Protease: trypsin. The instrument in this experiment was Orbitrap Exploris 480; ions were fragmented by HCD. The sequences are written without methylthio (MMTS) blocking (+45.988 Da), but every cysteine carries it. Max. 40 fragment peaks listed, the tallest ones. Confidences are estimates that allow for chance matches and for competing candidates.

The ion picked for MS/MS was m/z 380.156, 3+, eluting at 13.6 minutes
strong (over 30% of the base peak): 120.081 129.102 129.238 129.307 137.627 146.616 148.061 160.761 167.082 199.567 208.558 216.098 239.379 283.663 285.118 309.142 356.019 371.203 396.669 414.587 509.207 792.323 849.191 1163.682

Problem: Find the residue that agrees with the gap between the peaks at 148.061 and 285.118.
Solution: Taking the difference yields 137.057, in agreement with histidine (H), residue mass 137.059.

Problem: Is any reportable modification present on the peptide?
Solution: No, none.

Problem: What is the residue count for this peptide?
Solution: It contains 10 residues.

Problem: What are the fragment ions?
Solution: 148.061 is y1, 216.098 is b2, 285.118 is y2, 396.669 is y7 2+, 509.207 is y4, 792.323 is y7

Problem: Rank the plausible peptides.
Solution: SQMGPEHSHE (prob. 98%)

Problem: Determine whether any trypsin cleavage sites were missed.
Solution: No site was missed.

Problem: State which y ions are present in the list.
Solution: y1, y2, y4 and y7.